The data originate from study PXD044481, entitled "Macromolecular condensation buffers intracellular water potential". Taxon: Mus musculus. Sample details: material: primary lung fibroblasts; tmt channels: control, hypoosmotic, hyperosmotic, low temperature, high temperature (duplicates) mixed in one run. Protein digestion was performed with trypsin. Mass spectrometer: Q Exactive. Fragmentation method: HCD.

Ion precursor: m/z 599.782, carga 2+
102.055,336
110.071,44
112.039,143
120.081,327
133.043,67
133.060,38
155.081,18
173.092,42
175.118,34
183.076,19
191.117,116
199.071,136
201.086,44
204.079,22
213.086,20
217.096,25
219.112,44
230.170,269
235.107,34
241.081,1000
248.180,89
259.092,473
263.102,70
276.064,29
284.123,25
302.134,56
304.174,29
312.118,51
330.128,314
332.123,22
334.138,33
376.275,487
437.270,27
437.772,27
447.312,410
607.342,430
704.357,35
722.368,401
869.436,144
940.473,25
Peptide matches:
- (ac)-SEAFDC(cam)AK(tmt) | 0.99
Elemental formula: C48[13C]4H80N11[15N]O18S | Calculated mass: 1197.5539 Da | Explained intensity: 88% | Source protein: Four and a half LIM domains protein 3 (Fhl3, Q9R059) | Protein's organism: Mus musculus | Residues whose order the peaks leave open: S1-E2
Fragment matches: 102.06 a1, 120.08 imm(F), 133.04 imm(C(cam)), 173.09 internal-EA-CO, 183.08 internal-EA-H2O, 191.12 internal-AF-CO, 201.09 internal-EA, 219.11 internal-AF, 230.17 whole tag, 235.11 internal-FD-CO, 241.08 b2-H2O, 259.09 b2, 263.10 internal-FD, 276.06 internal-DC(cam), 302.13 a3, 312.12 b3-H2O, 330.13 b3, 334.14 internal-AFD, 376.28 y1, 447.31 y2, 607.34 y3, 704.36 y4-H2O, 722.37 y4, 869.44 y5, 940.47 y6